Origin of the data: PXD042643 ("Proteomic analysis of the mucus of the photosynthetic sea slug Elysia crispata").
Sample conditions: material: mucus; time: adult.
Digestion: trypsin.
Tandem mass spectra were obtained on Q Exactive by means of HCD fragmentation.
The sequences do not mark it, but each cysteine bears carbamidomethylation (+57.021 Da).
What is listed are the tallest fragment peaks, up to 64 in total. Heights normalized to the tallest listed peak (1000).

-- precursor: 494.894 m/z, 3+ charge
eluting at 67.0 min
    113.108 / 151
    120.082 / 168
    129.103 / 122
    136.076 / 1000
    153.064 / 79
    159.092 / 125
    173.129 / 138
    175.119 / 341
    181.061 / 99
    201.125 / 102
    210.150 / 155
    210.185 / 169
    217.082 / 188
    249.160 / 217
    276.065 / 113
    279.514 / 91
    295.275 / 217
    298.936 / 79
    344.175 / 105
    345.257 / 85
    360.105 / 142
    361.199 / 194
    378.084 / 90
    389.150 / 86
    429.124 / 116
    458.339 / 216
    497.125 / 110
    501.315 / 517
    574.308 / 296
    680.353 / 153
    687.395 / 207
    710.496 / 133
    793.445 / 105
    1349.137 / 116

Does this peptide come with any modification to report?
Modifications to report: none.

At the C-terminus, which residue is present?
Arginine, R.

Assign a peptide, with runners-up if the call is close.
DEDCLYLNVWR
P(correct): 99%

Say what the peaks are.
175.119 is y1, 361.199 is y2, 574.308 is y4, 687.395 is y5, 360.105 is b3, 344.175 is y2-NH3, 217.082 is a2, 276.065 is int. DC, 389.150 is int. DCL, 136.076 is immonium Y, 159.092 is immonium W

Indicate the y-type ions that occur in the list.
y1, y2, y4 and y5.